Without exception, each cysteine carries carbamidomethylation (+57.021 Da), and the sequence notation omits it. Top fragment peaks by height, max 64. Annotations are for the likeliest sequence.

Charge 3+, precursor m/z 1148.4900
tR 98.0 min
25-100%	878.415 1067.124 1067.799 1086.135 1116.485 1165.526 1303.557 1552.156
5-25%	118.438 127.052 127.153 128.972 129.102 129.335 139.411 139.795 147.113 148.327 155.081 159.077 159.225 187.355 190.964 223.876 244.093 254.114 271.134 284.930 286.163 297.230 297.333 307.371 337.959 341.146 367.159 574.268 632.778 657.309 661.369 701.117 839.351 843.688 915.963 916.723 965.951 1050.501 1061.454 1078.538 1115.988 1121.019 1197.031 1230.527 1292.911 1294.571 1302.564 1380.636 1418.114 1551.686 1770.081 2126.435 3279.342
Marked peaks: y10 1165.526, y7 878.415, y30+++ 1086.135, b4 341.146, b9 839.351, a2 159.077, y1-H2O 129.102, b31-NH3 3279.342, y9 1050.501, y5 661.369, y1 147.113, y23++ 1302.564, y28++ 1551.686, y12 1380.636, int(PPGD) 367.159, y10-H2O++ 574.268, b3 244.093
Plausible peptides: {"DAGPPGDTQPDCHAPTASWTSQDTAGCSQWLK via the M+1 peak": "weak, 40%", "DAGPPGDTQ(deam)PDCHAPTASWTSQDTAGCSQWLK": "very weak, 25%", "DAGPPGDTQPDCHAPTASWTSQ(deam)DTAGCSQWLK": "very weak, 20%"}
Source protein: TATA box-binding protein-associated factor RNA polymerase I subunit C (TAF1C, Q15572)
Measured neutral mass: 3442.448 Da (M+1 peak)

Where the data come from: Sample origin: Homo sapiens. The sample: strain: K562; material: nuclear fraction; extract: total protein; method: nanoLC-MS/MS Q Exactive Plus, data-dependent. The proteins were cleaved with trypsin. Fragment ions were generated by HCD.